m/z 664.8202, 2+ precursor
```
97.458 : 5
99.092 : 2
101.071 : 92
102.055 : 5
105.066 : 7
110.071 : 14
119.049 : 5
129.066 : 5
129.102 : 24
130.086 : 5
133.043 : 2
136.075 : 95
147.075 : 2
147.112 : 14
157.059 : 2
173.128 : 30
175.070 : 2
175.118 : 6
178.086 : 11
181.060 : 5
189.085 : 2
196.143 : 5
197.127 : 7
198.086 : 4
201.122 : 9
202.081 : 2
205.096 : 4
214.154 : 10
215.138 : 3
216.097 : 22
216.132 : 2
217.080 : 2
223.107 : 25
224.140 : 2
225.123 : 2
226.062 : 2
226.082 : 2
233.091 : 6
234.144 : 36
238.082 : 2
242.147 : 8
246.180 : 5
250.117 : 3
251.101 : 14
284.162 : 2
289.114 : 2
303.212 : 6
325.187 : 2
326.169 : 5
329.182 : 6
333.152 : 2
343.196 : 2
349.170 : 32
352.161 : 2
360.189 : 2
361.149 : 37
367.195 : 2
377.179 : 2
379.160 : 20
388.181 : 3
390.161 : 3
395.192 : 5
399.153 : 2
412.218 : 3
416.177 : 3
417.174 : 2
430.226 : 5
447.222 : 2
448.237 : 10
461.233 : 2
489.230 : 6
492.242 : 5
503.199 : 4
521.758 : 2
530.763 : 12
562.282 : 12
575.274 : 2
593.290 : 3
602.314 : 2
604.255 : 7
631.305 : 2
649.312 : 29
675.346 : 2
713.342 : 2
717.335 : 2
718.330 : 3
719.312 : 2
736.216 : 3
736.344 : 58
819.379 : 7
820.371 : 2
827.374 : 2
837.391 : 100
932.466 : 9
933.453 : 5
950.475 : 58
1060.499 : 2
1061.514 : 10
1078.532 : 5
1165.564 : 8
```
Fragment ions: immonium Q = 101.07, y1-H2O = 129.10, y1-NH3 = 130.09, immonium Y = 136.08, internal SS-CO = 147.08, y1 = 147.11, internal SS-H2O = 157.06, internal SS = 175.07, internal TS = 189.09, internal LT-H2O = 197.13, internal SQ-H2O = 198.09, internal SN = 202.08, internal QL-CO = 214.15, internal LT = 215.14, internal SQ = 216.10, y2-H2O = 216.13, a2 = 223.11, b2-H2O = 233.09, y2 = 234.14, internal QL = 242.15, b2 = 251.10, internal SSN = 289.11, internal QLT-H2O = 325.19, internal SQL = 329.18, internal QLT = 343.20, y3 = 349.17, b3-H2O = 361.15, b3 = 379.16, internal SSNV = 388.18, internal TSSN = 390.16, internal SNVD = 416.18, y4-H2O = 430.23, y4 = 448.24, b4 = 492.24, y10-H2O++ = 530.76, y5 = 562.28, b5-H2O = 575.27, b5 = 593.29, y6-H2O = 631.31, y6 = 649.31, y7-H2O = 718.33, y7-NH3 = 719.31, y7 = 736.34, y8-H2O = 819.38, y8-NH3 = 820.37, y8 = 837.39, y9-H2O = 932.47, y9-NH3 = 933.45, y9 = 950.48, y10-NH3 = 1061.51, y10 = 1078.53, y11 = 1165.56
Sequences that fit:
1. YSQLTSSNVDSK	99%
Molecular formula: C55H89N15O23; Intensity explained: 80%; Backbone bonds with an ion: 11 of 11; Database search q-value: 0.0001; Protein match: Small ribosomal subunit protein uS13 (AaeL_AAEL009747, Q16UY9); Residues: 95-106; Observed mass: 1327.626 Da; Order not shown by the fragments: none

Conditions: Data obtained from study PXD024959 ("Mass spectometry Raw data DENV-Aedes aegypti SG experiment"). Species listed for the study: Aedes aegypti and Dengue virus. For digestion, trypsin was used.